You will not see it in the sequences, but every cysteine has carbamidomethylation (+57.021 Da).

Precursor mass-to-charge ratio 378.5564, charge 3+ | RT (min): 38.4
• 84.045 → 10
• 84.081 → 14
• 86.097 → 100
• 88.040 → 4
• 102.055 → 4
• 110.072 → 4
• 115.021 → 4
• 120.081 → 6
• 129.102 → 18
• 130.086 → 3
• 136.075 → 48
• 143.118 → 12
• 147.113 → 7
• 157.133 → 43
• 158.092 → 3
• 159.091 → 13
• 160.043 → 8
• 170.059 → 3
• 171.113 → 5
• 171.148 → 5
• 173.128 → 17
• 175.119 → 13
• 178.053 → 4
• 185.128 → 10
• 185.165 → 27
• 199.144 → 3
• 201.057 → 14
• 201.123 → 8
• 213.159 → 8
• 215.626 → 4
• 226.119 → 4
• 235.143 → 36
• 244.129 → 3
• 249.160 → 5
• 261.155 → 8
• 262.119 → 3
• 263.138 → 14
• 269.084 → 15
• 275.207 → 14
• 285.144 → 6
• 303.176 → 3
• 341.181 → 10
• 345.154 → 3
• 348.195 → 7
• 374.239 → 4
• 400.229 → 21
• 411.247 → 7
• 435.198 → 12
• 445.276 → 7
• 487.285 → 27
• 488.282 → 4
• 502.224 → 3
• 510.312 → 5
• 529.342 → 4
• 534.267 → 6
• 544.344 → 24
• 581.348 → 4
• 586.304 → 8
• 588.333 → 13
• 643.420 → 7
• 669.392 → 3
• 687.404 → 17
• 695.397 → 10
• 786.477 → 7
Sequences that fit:
  ALYVVTPDKK, probability 0.99
Modified residues: none
Chemical formula: C53H88N12O15
Share of listed intensity explained: 58%
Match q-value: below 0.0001
Protein: DNA topoisomerase 1 (topA, A0A9R0P769)
Protein's organism: Amycolatopsis mediterranei
Stretches of unproven order: A1-L2, P7-D8
What each peak is: 86.097 [L/I immonium], 136.075 [Y immonium], 157.133 [a2], 235.143 [y4-H2O^2], 487.285 [y4], 129.102 [y1-H2O], 687.404 [y6], 173.128 [internal-VT-CO], 263.138 [internal-YV], 275.207 [y2], 84.081 [K-NH3 immonium], 588.333 [y5], 341.181 [internal-PDK], 185.128 [b2], 201.123 [internal-VT], 348.195 [b3], 147.113 [y1], 786.477 [y7], 171.148 [internal-VV-CO], 88.040 [D immonium], 244.129 [internal-DK], 130.086 [y1-NH3], 199.144 [internal-VV], 669.392 [y6-H2O]

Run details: The sample material stems from Amycolatopsis mediterranei S699. The sample: material: cells. The proteins were cleaved with trypsin. MS used: Q Exactive.